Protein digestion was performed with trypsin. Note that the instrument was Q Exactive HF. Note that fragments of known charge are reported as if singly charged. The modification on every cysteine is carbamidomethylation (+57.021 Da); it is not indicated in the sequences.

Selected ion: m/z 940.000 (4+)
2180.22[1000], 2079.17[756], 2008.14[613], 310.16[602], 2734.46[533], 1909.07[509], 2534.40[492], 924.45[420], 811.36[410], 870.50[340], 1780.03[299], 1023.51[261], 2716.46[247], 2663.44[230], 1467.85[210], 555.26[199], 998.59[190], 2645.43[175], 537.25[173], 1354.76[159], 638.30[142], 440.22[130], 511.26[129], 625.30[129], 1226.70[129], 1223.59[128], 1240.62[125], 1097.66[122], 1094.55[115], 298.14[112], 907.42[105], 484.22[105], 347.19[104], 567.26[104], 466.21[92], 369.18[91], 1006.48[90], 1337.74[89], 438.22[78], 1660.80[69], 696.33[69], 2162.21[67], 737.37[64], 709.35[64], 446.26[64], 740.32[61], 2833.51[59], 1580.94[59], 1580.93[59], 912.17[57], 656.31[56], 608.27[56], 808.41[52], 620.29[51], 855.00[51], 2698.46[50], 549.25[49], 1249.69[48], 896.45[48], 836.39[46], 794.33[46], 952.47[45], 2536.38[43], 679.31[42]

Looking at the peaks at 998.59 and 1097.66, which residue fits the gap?
It works out to 99.07, which fits valine (V) (residue mass 99.07).

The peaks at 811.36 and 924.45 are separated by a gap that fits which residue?
The observed gap, 113.09, agrees with the residue mass of leucine or isoleucine (L/I), 113.08.

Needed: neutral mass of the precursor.
The neutral mass is 3755.971 Da, from (m/z − 1.00728) × 4.

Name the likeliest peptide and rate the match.
APEAAANADIVAEK(+226.08)TAVEAQLLQEVKPVEVVAEK
Estimated confidence: fairly confident, 90%

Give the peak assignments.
{"b3": 298.14, "y3": 347.19, "b4": 369.18, "b5": 440.22, "y4": 446.26, "int EK(+226.08)-18": 466.21, "int EK(+226.08)": 484.22, "b6": 511.26, "int AEK(+226.08)-18": 537.25, "int AEK(+226.08)": 555.26, "b7-17": 608.27, "b7": 625.30, "int AEK(+226.08)T": 656.31, "b8-17": 679.31, "b8": 696.33, "b9-17": 794.33, "b9": 811.36, "y15^2": 855.00, "y8": 870.50, "a10": 896.45, "b10-17": 907.42, "y23^3": 912.17, "b10": 924.45, "y9": 998.59, "b11-17": 1006.48, "b11": 1023.51, "b12": 1094.55, "y10": 1097.66, "b13": 1223.59, "y11": 1226.70, "y12-17": 1337.74, "y12": 1354.76, "y13": 1467.85, "y14": 1580.93, "b15-18": 1660.80, "y16": 1780.03, "y17": 1909.07, "y18": 2008.14, "y19": 2079.17, "y20-18": 2162.21, "y20": 2180.22, "y21": 2534.40, "y22-18": 2645.43, "y22": 2663.44, "y23-18": 2716.46, "y23": 2734.46}